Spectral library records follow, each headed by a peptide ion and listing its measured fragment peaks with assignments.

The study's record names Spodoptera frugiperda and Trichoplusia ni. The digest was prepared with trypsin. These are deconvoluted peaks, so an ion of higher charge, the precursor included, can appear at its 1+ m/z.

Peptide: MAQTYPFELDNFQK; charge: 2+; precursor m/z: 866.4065
* 1137.552/999 y9
* 136.076/691 Imm-Y
* 120.081/439 Imm-F
* 902.422/323
* 323.171/292
* 374.170/286 internal PFE
* 212.103/266
* 195.113/233
* 331.144/226 b3
* 536.285/225 y4
* 414.180/224 b4-H2O
* 283.140/208 internal AQT-H2O
* 175.119/206
* 110.072/204
* 265.115/200
* 211.144/199
* 175.090/197 a2
* 147.113/194 y1
* 706.415/191
* 449.185/187
* 183.149/185
* 129.102/184 y1-H2O
* 863.391/183
* 203.085/177 b2
* 602.284/175 internal PFELD
* 245.129/161
* 217.133/154
* 200.103/153
* 1136.533/148
* 294.179/147
* 651.311/146 y5
* 764.396/144 y6
* 1040.497/136 y8
* 230.114/132
* 1120.530/130 y9-NH3
* 366.130/127
* 248.161/115
* 130.086/113 y1-NH3
* 213.087/109
* 312.191/104
* 288.203/103
* 301.151/97 internal AQT
* 318.146/96
* 395.230/95
* 249.160/90
* 242.150/90
* 357.156/89
* 432.187/88 b4
* 1300.624/88 y10
* 487.258/88 internal PFEL
* 185.092/87
* 716.326/84 internal PFELDN
* 893.435/84 y7
* 235.120/82
* 219.113/82
* 229.099/81
* 1107.600/79
* 378.147/79
* 156.077/77
* 237.124/76
* 496.279/75
* 833.397/74
* 215.139/71
* 230.078/71
* 348.118/70
* 247.109/69
* 436.258/69
* 855.398/68
* 1424.671/68
* 191.118/67
* 146.060/67
* 396.157/66
* 1009.494/66
* 807.463/66
* 1277.594/65
* 223.107/65
* 968.484/63
* 197.128/63
* 550.233/63
* 962.452/62
* 226.119/62
* 626.333/59
* 130.069/59
* 214.155/57
* 220.112/57
* 422.240/56 y3
* 1145.437/56
* 373.190/52
* 129.066/52
* 446.203/52
* 243.109/51
* 157.134/50
* 201.124/49
* 185.128/48
* 418.263/47
* 187.071/47
* 998.372/46
* 240.134/45
* 194.093/45
* 736.238/45
Reliability: 99%

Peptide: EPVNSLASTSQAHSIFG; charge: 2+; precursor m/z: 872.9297
* 491.223/999
* 509.236/695 b5-H2O
* 110.072/528 Imm-H
* 560.285/428 y5
* 280.167/414
* 422.203/376 b4-H2O
* 199.108/375 a2
* 120.081/360 Imm-F
* 209.091/339 b2-H2O
* 865.418/329
* 214.119/298
* 202.082/287
* 377.182/279
* 770.345/272
* 604.305/270
* 883.427/264
* 1105.526/258 y11
* 223.108/251 y2
* 181.097/251
* 129.103/230
* 683.310/222
* 136.076/213
* 752.330/207
* 699.307/203
* 559.289/201
* 225.098/197
* 308.161/189 b3-H2O
* 1034.492/186 y10
* 301.154/181 internal VNS
* 227.103/178 b2
* 169.097/175
* 794.378/165
* 169.134/160
* 311.172/159 internal PVN
* 270.145/158
* 655.316/153
* 283.141/150 internal VNS-H2O
* 612.267/149
* 846.408/148 y8
* 681.294/138
* 186.124/135
* 542.273/134 y5-H2O
* 175.119/132
* 197.128/127
* 812.392/118
* 631.322/116 y6
* 338.183/113 internal HSI
* 464.216/110
* 577.304/110
* 281.137/109
* 394.209/105
* 315.166/104 internal NSL
* 584.279/103
* 201.124/102
* 587.287/101
* 147.113/98
* 693.352/97 b7-H2O
* 1027.567/96
* 1214.578/93
* 294.181/93
* 1066.507/92
* 173.129/91
* 296.136/88 internal AHS
* 997.483/85
* 959.468/82
* 511.226/81
* 707.348/79
* 855.430/79
* 184.072/78
* 398.204/76 internal PVNS
* 424.192/76 internal SQAH
* 1419.695/75 y14
* 326.172/74 b3
* 1087.530/71 y11-H2O
* 527.249/67 b5
* 725.345/66
* 622.323/65 b6-H2O
* 970.465/65
* 952.448/63
* 1084.504/63
* 1030.497/63
* 525.240/63
* 1201.635/62
* 978.506/61
* 156.077/60
* 226.118/59
* 594.255/59
* 485.254/59 internal HSIF
* 796.397/59
* 386.205/57 internal NSLA
* 218.104/57
* 130.087/56
* 1305.631/55 y13
* 216.098/55
* 409.220/55 internal AHSI
* 784.399/54
* 624.307/53
* 404.194/53
* 947.458/52 y9
* 391.207/52
Reliability: 99%